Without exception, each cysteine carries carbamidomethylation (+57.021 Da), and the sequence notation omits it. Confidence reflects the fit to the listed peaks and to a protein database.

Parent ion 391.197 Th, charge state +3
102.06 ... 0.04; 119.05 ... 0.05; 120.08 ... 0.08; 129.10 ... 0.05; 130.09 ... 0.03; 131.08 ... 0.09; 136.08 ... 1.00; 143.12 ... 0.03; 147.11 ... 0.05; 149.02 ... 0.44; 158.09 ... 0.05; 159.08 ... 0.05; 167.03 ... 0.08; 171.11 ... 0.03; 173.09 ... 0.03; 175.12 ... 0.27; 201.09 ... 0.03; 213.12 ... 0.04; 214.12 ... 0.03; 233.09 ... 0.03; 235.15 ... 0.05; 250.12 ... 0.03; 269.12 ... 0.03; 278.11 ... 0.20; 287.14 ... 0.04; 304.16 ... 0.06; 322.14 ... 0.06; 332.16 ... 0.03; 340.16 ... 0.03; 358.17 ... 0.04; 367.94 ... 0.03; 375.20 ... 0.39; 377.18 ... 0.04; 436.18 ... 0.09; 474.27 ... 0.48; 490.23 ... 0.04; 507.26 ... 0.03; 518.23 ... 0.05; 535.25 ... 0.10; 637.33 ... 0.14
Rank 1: SAYNVYVAER, very strong
Modifications: none; Formula: C52H78N14O17; From protein: Transcription factor A, mitochondrial (TFAM, Q00059); Protein positions: 160-169; Species: Homo sapiens; Residues whose order the peaks leave open: S1-A2
Peak annotations: 102.06 Imm-E, 131.08 a(2), 136.08 Imm-Y, 143.12 internal-VA-CO, 158.09 y(1)-NH3, 159.08 b(2), 171.11 internal-VA, 173.09 internal-AE-CO, 175.12 y(1), 201.09 internal-AE, 214.12 internal-NV, 250.12 internal-YN-CO, 278.11 internal-YN, 287.14 y(2)-NH3, 304.16 y(2), 322.14 b(3), 358.17 y(3)-NH3, 375.20 y(3), 377.18 internal-YNV, 436.18 b(4), 474.27 y(4), 507.26 y(8) 2+, 518.23 b(5)-NH3, 535.25 b(5), 637.33 y(5)

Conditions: Source species: Homo sapiens. Recorded for this sample: material: colorectal tissue, microdissected cells (FFPE); clinical group: adenoma. Protein cleavage by trypsin. The experiment used HCD for fragmentation.